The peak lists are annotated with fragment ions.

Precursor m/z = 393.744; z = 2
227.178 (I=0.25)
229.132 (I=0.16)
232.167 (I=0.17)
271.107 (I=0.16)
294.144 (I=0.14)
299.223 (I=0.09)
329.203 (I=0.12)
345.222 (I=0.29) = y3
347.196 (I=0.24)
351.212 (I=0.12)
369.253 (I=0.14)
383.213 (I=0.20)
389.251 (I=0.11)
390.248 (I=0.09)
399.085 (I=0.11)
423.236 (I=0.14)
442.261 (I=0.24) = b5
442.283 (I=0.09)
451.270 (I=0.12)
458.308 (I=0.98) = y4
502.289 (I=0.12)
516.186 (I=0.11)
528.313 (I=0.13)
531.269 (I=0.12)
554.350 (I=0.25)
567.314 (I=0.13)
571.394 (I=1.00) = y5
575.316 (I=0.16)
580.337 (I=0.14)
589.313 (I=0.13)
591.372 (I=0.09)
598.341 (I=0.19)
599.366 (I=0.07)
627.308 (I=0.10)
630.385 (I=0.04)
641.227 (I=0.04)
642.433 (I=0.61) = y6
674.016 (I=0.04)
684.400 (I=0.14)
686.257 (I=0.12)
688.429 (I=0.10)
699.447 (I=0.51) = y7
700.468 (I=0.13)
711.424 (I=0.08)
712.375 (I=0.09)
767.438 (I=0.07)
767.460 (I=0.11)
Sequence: SGALLAVR
Probability: 99%
Other possibilities: none
Modified residues: none; Molecular formula: C34H63N11O10; Calculated monoisotopic mass: 785.4759 Da; Share of listed intensity explained: 41%; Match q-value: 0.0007; Precursor neutral mass: 785.473 Da; Order taken from the database: A6-R8

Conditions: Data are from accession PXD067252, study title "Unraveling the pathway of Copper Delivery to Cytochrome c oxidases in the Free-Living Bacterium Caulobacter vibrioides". The sample analysed here came from Caulobacter vibrioides NA1000. Conditions of this sample: strain: NA1000; material: whole cells. Peptides were generated by digestion with trypsin. For these measurements the instrument was timsTOF Pro.